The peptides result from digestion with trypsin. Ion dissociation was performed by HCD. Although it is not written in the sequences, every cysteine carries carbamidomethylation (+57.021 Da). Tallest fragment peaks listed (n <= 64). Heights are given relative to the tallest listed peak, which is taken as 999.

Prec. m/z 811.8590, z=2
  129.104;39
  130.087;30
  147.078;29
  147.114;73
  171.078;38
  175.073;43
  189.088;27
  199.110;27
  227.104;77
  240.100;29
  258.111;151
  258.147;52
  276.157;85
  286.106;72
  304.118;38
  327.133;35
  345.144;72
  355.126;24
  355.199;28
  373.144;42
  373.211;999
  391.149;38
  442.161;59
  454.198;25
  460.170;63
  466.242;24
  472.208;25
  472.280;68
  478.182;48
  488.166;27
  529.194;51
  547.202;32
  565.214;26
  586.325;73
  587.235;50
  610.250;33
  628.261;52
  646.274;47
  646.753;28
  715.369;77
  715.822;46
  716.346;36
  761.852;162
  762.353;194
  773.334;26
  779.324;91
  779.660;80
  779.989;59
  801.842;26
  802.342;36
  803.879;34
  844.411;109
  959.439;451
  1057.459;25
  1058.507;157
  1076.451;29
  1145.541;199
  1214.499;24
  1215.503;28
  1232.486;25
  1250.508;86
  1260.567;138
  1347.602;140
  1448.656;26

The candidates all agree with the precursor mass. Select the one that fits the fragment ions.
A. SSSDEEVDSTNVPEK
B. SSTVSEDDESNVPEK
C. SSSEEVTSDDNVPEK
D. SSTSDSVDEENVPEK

Option D: SSTSDSVDEENVPEK.

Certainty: 99%
Interpreted peaks:
y1-H2O+ 129.104
y1-NH3+ 130.087
a2+ 147.078
y1+ 147.114
ST-H2O internal 171.078
b2+ 175.073
ST internal 189.088
PE-CO internal 199.110
PE internal 227.104
b3-H2O+ 258.111
y2-H2O+ 258.147
y2+ 276.157
TSD-H2O internal 286.106
TSD internal 304.118
b4-H2O+ 345.144
y3-H2O+ 355.199
y3+ 373.211
STSD internal 391.149
b5-H2O+ 460.170
EENV internal 472.208
y4+ 472.280
b5+ 478.182
DEEN internal 488.166
b6-H2O+ 547.202
b6+ 565.214
y5+ 586.325
b7-H2O+ 646.274
y6+ 715.369
y13-H2O++ 715.822
y7+ 844.411
y8+ 959.439
y9+ 1058.507
y10+ 1145.541
b12+ 1250.508
y11+ 1260.567
y12+ 1347.602
y13+ 1448.656